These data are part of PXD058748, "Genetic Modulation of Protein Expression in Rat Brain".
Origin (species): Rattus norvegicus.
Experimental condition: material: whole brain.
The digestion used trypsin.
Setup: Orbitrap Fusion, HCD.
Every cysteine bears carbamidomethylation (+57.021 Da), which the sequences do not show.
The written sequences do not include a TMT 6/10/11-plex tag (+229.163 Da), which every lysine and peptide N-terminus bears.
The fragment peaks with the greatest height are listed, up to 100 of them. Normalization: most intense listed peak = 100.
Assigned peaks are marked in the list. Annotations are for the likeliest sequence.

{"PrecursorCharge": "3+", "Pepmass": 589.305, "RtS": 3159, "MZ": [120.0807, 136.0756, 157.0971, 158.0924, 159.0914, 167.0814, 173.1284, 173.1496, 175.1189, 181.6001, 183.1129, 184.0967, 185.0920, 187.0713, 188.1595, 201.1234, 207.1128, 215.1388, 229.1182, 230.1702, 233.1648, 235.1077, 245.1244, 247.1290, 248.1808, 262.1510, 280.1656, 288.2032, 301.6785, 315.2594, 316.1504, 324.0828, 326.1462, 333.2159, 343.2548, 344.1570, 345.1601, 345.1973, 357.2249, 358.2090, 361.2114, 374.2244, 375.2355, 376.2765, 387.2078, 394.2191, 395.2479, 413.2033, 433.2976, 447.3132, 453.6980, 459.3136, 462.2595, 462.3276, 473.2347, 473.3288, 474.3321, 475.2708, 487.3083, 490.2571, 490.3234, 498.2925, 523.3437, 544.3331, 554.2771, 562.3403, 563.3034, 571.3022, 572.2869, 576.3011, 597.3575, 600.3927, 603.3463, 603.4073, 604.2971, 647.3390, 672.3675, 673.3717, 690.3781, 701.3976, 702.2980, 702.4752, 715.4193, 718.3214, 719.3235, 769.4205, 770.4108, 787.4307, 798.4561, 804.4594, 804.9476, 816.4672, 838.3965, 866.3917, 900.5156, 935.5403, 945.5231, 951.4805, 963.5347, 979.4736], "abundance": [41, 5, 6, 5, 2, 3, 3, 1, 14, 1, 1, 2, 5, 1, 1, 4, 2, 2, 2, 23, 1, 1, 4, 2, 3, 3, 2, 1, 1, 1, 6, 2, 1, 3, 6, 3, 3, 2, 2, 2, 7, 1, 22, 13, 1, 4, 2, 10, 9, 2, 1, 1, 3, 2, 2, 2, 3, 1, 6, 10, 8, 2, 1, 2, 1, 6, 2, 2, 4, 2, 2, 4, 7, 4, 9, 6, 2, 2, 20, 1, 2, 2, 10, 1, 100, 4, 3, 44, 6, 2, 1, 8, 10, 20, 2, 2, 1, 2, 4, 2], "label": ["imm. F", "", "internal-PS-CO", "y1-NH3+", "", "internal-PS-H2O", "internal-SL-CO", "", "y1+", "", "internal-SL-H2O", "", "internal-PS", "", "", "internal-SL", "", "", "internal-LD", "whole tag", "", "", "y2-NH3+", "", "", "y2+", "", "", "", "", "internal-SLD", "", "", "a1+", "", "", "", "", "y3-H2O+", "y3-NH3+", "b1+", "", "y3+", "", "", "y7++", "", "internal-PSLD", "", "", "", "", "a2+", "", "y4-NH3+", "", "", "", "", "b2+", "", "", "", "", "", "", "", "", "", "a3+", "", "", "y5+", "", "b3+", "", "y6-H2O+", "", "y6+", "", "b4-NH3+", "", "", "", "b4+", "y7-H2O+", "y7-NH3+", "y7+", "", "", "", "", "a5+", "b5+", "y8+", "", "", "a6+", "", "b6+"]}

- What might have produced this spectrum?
  MENDFLPSLDLSR (99%)

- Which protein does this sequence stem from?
  Inositol polyphosphate 5-phosphatase OCRL (Ocrl, D3ZGS3), residues 558 to 570.

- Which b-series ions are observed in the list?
  b1, b2, b3, b4, b5 and b6.

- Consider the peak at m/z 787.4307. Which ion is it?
  The m/z 787.4307 peak is y7+, meaning the last 7 residues (PSLDLSR), charge 1+.

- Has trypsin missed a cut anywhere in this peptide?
  No.